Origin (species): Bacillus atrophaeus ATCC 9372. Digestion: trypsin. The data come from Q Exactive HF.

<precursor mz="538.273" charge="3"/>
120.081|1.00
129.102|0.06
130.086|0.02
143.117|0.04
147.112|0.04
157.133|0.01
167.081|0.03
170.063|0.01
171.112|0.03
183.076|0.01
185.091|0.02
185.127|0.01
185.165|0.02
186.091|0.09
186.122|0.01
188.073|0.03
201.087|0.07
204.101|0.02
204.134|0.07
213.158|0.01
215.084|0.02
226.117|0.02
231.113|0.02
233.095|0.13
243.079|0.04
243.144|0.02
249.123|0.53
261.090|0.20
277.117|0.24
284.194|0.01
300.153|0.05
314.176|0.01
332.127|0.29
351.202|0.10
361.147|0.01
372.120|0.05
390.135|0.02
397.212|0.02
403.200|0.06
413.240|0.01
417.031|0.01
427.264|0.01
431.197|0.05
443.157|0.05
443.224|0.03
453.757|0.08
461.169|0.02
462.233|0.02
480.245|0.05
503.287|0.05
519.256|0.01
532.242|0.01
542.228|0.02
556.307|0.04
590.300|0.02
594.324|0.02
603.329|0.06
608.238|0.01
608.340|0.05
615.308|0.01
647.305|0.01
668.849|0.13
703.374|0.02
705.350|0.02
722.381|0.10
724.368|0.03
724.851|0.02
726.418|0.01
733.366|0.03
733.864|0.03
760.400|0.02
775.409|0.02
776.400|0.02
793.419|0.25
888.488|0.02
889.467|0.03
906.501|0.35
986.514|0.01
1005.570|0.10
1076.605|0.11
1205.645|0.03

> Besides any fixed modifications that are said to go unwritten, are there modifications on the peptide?
No, nothing to report.

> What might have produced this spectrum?
FEMEAVLANKEFGK (99%)

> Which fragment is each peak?
imm F (120.081) | a(2) (249.123) | y(8) (906.501) | int MEA (332.127) | y(7) (793.419) | b(2) (277.117) | int EM (261.090) | y(12)²⁺ (668.849) | int EM-CO (233.095) | y(10) (1076.605) | y(6) (722.381) | y(3) (351.202) | y(9) (1005.570) | y(8)²⁺ (453.757) | int EA (201.087) | y(2) (204.134) | y(11)²⁺ (603.329) | y(1)-H2O (129.102) | int MEAV (431.197) | y(5) (608.340) | int EME-H2O (372.120) | y(9)²⁺ (503.287) | y(4) (480.245) | int EAV (300.153) | int AV-CO (143.117) | y(1) (147.112) | int EM-H2O (243.079) | int AV (171.112) | y(13)-H2O²⁺ (724.368) | y(13)²⁺+i (733.864) | y(11) (1205.645) | y(13)²⁺ (733.366) | y(8)-NH3 (889.467) | int ANKE (443.224) | y(7)²⁺ (397.212) | y(1)-NH3 (130.086) | y(11)-H2O²⁺ (594.324) | int NK (243.144) | y(8)-H2O (888.488) | y(7)-H2O (775.409) | y(7)-NH3 (776.400) | b(13)-H2O²⁺ (724.851) | int EMEA (461.169) | y(4)-H2O (462.233) | int VL-CO (185.165) | int EME (390.135) | y(2)-H2O (186.122) | int LANK (427.264) | int VL (213.158) | int EA-H2O (183.076) | int LA-CO (157.133) | b(5) (608.238) | int LA (185.127) | int NKEF (519.256) | int AVL (284.194) | int EAVL (413.240)

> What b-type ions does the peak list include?
b2 and b5.

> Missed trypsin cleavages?
Yes, 1; the enzyme did not cut after K10.

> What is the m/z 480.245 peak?
The ion at m/z 480.245 is y(4), corresponding to the last 4 residues (EFGK), charge 1+.